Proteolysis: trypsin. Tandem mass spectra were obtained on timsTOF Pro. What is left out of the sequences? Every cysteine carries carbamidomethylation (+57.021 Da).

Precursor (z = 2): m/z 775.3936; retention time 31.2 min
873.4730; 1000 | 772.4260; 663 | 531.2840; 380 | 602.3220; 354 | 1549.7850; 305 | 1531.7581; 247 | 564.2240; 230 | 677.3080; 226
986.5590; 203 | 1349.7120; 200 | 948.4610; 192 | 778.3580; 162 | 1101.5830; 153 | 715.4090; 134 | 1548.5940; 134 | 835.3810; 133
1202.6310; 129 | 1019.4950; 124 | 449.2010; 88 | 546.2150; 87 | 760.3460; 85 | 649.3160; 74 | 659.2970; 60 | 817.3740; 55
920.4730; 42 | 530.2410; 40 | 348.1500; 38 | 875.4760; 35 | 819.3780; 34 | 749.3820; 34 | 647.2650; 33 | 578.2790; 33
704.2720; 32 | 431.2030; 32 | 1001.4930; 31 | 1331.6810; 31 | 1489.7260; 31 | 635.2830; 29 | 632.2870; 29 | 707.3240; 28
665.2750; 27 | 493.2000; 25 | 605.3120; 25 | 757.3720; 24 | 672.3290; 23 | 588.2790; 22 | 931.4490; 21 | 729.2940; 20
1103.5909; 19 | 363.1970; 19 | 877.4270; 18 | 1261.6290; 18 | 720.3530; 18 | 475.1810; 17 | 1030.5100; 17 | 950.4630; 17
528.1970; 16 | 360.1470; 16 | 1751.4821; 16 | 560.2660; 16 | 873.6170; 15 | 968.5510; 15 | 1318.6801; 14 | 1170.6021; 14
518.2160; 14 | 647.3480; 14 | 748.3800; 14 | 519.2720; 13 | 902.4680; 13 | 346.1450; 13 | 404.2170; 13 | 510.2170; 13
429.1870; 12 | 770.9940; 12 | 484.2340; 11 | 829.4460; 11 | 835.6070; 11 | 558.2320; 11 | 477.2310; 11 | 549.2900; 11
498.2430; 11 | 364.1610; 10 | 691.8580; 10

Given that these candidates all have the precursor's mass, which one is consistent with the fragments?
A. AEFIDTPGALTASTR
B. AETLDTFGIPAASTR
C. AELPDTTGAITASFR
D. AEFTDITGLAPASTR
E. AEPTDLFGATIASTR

Option D: AEFTDITGLAPASTR.

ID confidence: 0.99
Assignments: {"y3": 363.20, "y5": 531.28, "y6": 602.32, "y7": 715.41, "y8": 772.43, "y9": 873.47, "y10": 986.56, "y11": 1101.58, "y12": 1202.63, "y13": 1349.71, "b3": 348.15, "b4": 449.20, "b5": 564.22, "b6": 677.31, "b7": 778.36, "b8": 835.38, "b9": 948.46, "b10": 1019.50, "y10-H2O": 968.55, "y13-H2O": 1331.68, "b5-H2O": 546.22, "b6-H2O": 659.30, "b7-H2O": 760.35, "b8-H2O": 817.37, "b10-H2O": 1001.49, "a6": 649.32, "a9": 920.47, "precursor": 1549.79, "int. FTDI": 477.23}